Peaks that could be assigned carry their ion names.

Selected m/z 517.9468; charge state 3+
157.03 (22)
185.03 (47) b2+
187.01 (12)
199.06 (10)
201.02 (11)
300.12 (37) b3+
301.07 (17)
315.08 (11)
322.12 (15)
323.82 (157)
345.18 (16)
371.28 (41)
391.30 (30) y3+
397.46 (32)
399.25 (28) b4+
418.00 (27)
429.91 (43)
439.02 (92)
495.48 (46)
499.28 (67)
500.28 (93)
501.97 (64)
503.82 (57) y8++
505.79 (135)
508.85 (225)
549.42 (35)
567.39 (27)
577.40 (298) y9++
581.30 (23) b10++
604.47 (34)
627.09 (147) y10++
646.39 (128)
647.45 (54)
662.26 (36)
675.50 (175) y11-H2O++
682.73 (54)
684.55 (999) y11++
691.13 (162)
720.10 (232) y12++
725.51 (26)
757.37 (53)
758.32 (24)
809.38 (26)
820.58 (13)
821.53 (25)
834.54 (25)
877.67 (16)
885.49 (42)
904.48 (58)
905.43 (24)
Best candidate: LADVFYSHEVPLR[Label:13C(6)], confident, 99%
Chemical formula: C66[13C]6H108N18O20
Matched intensity: 51%
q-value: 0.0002
Species: Homo sapiens
Precursor neutral mass: 1550.819 Da
Residues whose order the peaks leave open: Y6-V10, P11-R13

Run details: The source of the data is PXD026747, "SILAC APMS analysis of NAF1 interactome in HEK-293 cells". The sample was taken from Homo sapiens. Digestion: trypsin. Data were collected on LTQ Orbitrap Elite. MS2 resolution: low (0.5 m/z tolerance).